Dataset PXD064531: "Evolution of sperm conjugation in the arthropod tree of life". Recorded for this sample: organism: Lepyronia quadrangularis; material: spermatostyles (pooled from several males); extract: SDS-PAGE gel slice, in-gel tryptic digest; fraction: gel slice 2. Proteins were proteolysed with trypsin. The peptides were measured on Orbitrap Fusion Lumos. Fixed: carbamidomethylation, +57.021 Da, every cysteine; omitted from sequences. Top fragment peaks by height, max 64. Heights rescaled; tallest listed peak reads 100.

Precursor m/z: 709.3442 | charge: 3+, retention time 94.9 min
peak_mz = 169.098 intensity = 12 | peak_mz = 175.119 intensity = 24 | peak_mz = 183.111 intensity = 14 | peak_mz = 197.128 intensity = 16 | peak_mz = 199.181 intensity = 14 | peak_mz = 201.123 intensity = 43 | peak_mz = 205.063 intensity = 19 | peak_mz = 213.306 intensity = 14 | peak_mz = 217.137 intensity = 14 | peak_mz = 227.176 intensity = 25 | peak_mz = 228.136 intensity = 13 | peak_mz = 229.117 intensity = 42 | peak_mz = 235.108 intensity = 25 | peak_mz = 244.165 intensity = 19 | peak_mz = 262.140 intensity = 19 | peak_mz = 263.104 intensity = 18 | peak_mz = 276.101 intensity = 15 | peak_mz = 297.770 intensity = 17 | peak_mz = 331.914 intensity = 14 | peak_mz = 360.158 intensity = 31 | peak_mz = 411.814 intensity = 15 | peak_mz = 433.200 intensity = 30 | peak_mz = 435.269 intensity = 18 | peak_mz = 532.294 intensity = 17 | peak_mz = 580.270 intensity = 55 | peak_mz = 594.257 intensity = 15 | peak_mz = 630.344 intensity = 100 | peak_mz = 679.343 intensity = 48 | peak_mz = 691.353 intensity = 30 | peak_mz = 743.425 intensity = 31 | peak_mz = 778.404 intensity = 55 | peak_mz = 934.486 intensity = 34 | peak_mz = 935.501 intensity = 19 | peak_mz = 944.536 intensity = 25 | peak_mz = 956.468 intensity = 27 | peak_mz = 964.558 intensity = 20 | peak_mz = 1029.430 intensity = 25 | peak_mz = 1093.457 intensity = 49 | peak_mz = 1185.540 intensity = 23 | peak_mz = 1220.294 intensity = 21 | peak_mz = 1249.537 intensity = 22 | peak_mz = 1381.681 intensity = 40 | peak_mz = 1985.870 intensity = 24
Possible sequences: {"GM(ox)ALNLEPDNVGVVVFGNDK with a sodium ion in place of a proton (+21.982 Da) (unlocalised)": "fairly confident"}
Neutral mass: 2125.011 Da
Ions assigned:
b2: 205.063
y2: 262.140
b3: 276.101
y4: 433.200
y5: 580.270
y6: 679.343
y13²⁺: 691.353
y7: 778.404
y9: 934.486
b10: 1093.457
b12-CH4SO: 1185.540
b12: 1249.537
y13: 1381.681